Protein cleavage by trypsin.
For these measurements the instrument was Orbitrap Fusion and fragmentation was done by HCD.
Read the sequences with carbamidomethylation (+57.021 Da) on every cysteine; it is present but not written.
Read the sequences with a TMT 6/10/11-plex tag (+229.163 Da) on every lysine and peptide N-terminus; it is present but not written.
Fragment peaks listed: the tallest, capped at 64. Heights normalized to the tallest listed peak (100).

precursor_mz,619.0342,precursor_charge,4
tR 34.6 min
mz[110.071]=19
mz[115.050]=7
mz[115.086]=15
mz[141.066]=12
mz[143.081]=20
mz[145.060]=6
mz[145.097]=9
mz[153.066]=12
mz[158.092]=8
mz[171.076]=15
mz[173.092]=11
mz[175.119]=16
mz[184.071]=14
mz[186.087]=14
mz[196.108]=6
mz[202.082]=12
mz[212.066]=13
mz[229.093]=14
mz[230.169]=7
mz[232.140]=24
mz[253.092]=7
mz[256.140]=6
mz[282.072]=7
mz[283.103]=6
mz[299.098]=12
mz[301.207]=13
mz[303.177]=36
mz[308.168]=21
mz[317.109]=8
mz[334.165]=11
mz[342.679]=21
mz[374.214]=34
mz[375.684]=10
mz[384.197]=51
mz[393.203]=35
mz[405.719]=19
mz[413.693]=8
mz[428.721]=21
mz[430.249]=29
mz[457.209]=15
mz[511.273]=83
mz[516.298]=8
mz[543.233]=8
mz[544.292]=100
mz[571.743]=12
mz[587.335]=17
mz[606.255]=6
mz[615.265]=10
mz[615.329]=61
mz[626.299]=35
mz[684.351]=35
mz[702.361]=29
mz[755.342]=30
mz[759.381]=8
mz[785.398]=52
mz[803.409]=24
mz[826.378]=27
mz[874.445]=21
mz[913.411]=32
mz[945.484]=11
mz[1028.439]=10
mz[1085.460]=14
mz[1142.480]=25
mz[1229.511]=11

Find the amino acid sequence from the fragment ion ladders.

The uncharged mass of the precursor at m/z 619.0342 (4+) is 2472.108 Da.

y ladder (C-terminus first), start = water + proton (19.018):
y1 175.119: +156.101 = R
y2 232.140: +57.021 = G
y3 303.177: +71.037 = A
y4 374.214: +71.037 = A
y5 511.273: +137.059 = H
y6 626.299: +115.026 = D
y7 755.342: +129.043 = E
y8 826.378: +71.036 = A
y9 913.411: +87.033 = S
y10 1028.439: +115.028 = D
y11 1085.460: +57.021 = G
y12 1142.480: +57.020 = G
y13 1229.511: +87.031 = S
How far from the last y ion to MH+? 1243.60 = a gap of unknown composition

b ladder (N-terminus first), start = proton (1.007):
b1 301.207: +300.200 = A with the terminal +229.16
b2 430.249: +129.042 = E
b3 544.292: +114.043 = N
b4 615.329: +71.037 = A
b5 702.361: +87.032 = S
b6 803.409: +101.048 = T
b7 874.445: +71.036 = A
b8 945.484: +71.039 = A

Joining the ladders at b 945.484 and y 1229.511: 299.13 = a gap of unknown composition

Result: AENASTAA(299.13 Da)SGGDSAEDHAAGR, incomplete where a mass is shown.

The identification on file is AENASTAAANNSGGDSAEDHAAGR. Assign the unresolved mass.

Gap 299.13 -> ANN (299.123)
Peptide mass: 2472.106 Da (calculated).

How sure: 0.99
Identified fragments: y1 at 175.119, y2 at 232.140, y3 at 303.177, y4 at 374.214, y5 at 511.273, y5²⁺ at 256.140, y6 at 626.299, y7 at 755.342, y8 at 826.378, y8²⁺ at 413.693, y9 at 913.411, y9²⁺ at 457.209, y10 at 1028.439, y11 at 1085.460, y11²⁺ at 543.233, y12 at 1142.480, y12²⁺ at 571.743, y13 at 1229.511, y13²⁺ at 615.265, b1 at 301.207, b2 at 430.249, b3 at 544.292, b4 at 615.329, b5 at 702.361, b6 at 803.409, b7 at 874.445, b8 at 945.484, y1-NH3 at 158.092, y13-H2O²⁺ at 606.255, b5-H2O at 684.351, b6-H2O at 785.398, a3 at 516.298, a4 at 587.335, int(GG) at 115.050, int(AA-CO) at 115.086, int(AA) at 143.081, int(SG) at 145.060, int(TA-CO) at 145.097, int(TA) at 173.092, int(NS-H2O) at 184.071, int(NA) at 186.087, int(NS) at 202.082, int(NN) at 229.093, int(DH) at 253.092, int(SGGD) at 317.109, immonium H at 110.071, cleaved tag at 230.169